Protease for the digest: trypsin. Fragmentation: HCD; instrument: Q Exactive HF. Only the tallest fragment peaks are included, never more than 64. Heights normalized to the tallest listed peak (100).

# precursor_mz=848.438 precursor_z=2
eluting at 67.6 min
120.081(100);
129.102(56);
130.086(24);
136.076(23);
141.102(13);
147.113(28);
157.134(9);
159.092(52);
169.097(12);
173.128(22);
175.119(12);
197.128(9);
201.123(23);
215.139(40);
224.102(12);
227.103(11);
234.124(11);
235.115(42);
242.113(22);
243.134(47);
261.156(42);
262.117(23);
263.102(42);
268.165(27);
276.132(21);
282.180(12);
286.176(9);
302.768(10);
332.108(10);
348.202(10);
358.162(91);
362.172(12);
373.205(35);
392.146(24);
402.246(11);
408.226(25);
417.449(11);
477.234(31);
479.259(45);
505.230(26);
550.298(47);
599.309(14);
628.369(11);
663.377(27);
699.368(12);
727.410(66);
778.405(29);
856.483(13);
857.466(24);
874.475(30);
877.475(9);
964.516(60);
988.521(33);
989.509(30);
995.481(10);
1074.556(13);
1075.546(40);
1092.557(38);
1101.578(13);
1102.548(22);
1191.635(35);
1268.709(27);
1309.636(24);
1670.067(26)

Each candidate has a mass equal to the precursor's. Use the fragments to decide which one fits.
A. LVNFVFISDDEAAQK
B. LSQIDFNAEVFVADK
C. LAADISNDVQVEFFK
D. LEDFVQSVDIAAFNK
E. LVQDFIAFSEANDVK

Select D (LEDFVQSVDIAAFNK). Counting the matched b and y ions gives 1 for A, 2 for B, 1 for C, 14 for D and 1 for E.

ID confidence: probable, 90%
Assignments: immonium F = 120.081, b3 = 358.162, y9 = 964.516, y1-H2O = 129.102, b2 = 243.134, y5 = 550.298, y4 = 479.259, y2 = 261.156, int(DF) = 263.102, a2 = 215.139, y10-NH3 = 1075.546, y10 = 1092.557, y11 = 1191.635, a4 = 477.234, y7 = 778.405, y1 = 147.113, y6 = 663.377, b4 = 505.230, y3 = 408.226, y1-NH3 = 130.086, int(EDF) = 392.146, int(FN) = 262.117, y10-H2O = 1074.556, int(DFV) = 362.172, int(FN-CO) = 234.124, y8 = 877.475